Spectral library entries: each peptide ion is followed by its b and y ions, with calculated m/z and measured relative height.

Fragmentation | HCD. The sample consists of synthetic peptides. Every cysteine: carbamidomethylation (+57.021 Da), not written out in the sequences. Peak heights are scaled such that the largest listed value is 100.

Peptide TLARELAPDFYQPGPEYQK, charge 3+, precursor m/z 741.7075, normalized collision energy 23
147.1128 2 y1
215.1390 2 b2
275.1714 2 y2
378.2242 1 b7++
409.7058 37 y7++
426.7505 1 b8++
438.2347 2 y3
442.2773 1 b4
473.7351 4 y8++
484.2640 3 b9++
555.2667 2 y9++
557.7982 18 b10++
571.3198 1 b5
628.8010 1 y10++
639.3299 18 b11++
664.3301 4 y5
684.4039 7 b6
703.3591 18 b12++
721.3515 6 y6
734.8408 12 y12++
751.8856 2 b13++
755.4410 35 b7
770.3594 2 y13++
780.3963 1 b14++
818.4043 100 y7
946.4629 6 y8
967.5208 10 b9
974.9756 1 b17++
1004.9918 1 y17++
1039.0049 1 b18++
1109.5262 3 y9
1114.5891 20 b10
1277.6525 9 b11
1405.7111 12 b12

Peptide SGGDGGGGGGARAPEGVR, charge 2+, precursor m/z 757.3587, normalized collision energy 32
175.1190 12 y1
331.2088 18 y3
485.2649 1 y10++
542.2863 1 y12++
557.3042 7 y5
570.7971 1 y13++
599.3078 100 y14++
620.7687 1 b16++
628.3413 6 y6
670.3029 1 b17++
685.3320 1 y16++
886.3762 3 b12
957.4133 3 b13
1183.5087 14 b15
1312.6353 1 y15
1339.5985 5 b17

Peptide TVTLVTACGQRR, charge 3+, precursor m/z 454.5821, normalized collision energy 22
175.1190 1 y1
201.1234 10 b2
302.1711 1 b3
374.1876 1 y6++
424.7114 3 y7++
474.2456 10 y8++
530.7877 9 y9++
581.3115 100 y10++
630.8457 2 y11++

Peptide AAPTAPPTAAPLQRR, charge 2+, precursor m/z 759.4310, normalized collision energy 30
175.1190 20 y1
240.1343 4 b3
341.1819 12 b4
412.2191 15 b5
505.2987 2 y9++
509.2718 2 b6
553.8251 100 y10++
589.3436 17 y11++
669.4155 5 y5
688.3939 97 y13++
723.9124 10 y14++
740.4526 2 y6
778.4094 2 b9
811.4897 2 y7
1009.5901 13 y9
1106.6429 52 y10
1177.6801 4 y11
1278.7277 4 y12
1343.7430 5 b14

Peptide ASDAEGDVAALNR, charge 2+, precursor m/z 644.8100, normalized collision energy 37
159.0764 19 b2
175.1190 15 y1
274.1034 47 b3
289.1619 9 y2
345.1405 9 b4
402.2459 12 y3
473.2831 21 y4
474.1831 1 b5
544.3202 48 y5
643.3886 59 y6
646.2314 2 b7
758.4155 20 y7
815.4370 100 y8
944.4796 44 y9
1015.5167 20 y10
1130.5437 9 y11

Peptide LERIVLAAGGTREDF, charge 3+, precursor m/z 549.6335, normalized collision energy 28
166.0863 15 y1
243.1339 1 b2
256.6632 1 b4++
281.1132 3 y2
306.1974 6 b5++
334.1559 1 y5++
362.6667 5 y6++
362.7394 9 b6++
391.1774 10 y7++
398.2580 11 b7++
399.2350 2 b3
410.1558 1 y3
426.6960 14 y8++
433.7766 4 b8++
462.2145 3 y9++
462.2873 1 b9++
512.3191 5 b4
518.7565 1 y10++
541.3218 2 b11++
566.2569 5 y4
611.3875 33 b5
619.3724 3 b12++
667.3046 9 y5
683.8937 3 b13++
702.8834 3 y13++
724.3260 32 y6
724.4716 36 b6
741.4072 18 b14++
781.3475 100 y7
795.5087 55 b7
852.3846 39 y8
866.5458 12 b8
923.4218 15 y9
980.5887 1 b10
1036.5059 2 y10

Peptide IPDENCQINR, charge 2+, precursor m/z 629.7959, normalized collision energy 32
175.1190 5 y1
211.1441 3 b2
289.1619 10 y2
326.1711 2 b3
345.6712 1 y5++
402.2459 7 y3
402.6927 1 y6++
455.2137 1 b4
467.2140 1 y7++
524.7275 1 y8++
530.3045 7 y4
569.2566 1 b5
573.2538 100 y9++
690.3351 10 y5
729.2872 1 b6
804.3781 14 y6
857.3458 2 b7
933.4207 17 y7
970.4299 1 b8
1048.4476 31 y8
1084.4728 1 b9
1145.5004 16 y9

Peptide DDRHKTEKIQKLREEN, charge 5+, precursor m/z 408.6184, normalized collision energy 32
133.0608 31 y1
231.0612 4 b2
262.6142 17 b4++
326.6617 100 b5++
337.5053 6 b8+++
375.2000 15 b9+++
377.1855 12 b6++
387.1623 46 b3
441.7068 13 b7++
458.7460 3 y7++
460.5845 4 b11+++
498.2792 7 b12+++
505.7543 27 b8++
524.2212 37 b4
562.2964 13 b9++
593.3271 5 b14+++
626.3256 10 b10++
652.3162 13 b5
882.4064 7 b7

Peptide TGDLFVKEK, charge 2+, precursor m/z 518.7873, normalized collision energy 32
147.1128 12 y1
159.0764 35 b2
274.1034 100 b3
276.1554 17 y2
325.6972 3 y5++
382.2393 10 y6++
387.1874 10 b4
404.2504 36 y3
439.7527 11 y7++
468.2635 24 y8++
503.3188 38 y4
534.2559 8 b5
633.3243 3 b6
650.3872 64 y5
761.4192 1 b7
763.4713 26 y6
878.4982 23 y7
890.4618 4 b8
935.5197 17 y8

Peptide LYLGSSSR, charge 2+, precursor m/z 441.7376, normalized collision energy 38
175.1190 40 y1
277.1547 19 b2
493.2365 66 y5
606.3206 100 y6
769.3839 17 y7

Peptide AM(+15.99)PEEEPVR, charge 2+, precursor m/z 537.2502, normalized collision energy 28
175.1190 1 y1
219.0798 28 b2
371.2401 3 y3
428.2140 65 y7++
445.1751 1 b4
500.2827 3 y4
501.7317 3 y8++
629.3253 7 y5
758.3679 3 y6
855.4207 100 y7

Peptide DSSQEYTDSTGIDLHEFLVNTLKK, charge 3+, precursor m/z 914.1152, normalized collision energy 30
147.1128 7 y1
203.0663 19 b2
275.2078 10 y2
418.1569 9 b4
489.3395 3 y4
547.1995 24 b5
603.3824 11 y5
614.8561 9 y10++
671.3981 12 y11++
702.4509 3 y6
710.2628 3 b6
728.9116 9 y12++
813.9643 17 y14++
815.5349 8 y7
864.4882 15 y15++
908.0042 33 y16++
962.6033 11 y8
965.5176 39 y17++
1016.0415 88 y18++
1091.6459 15 y9
1097.5731 100 y19++
1162.0945 47 y20++
1226.1238 6 y21++
1228.7048 14 y10
1269.6398 7 y22++
1341.7889 10 y11
1456.8158 4 y12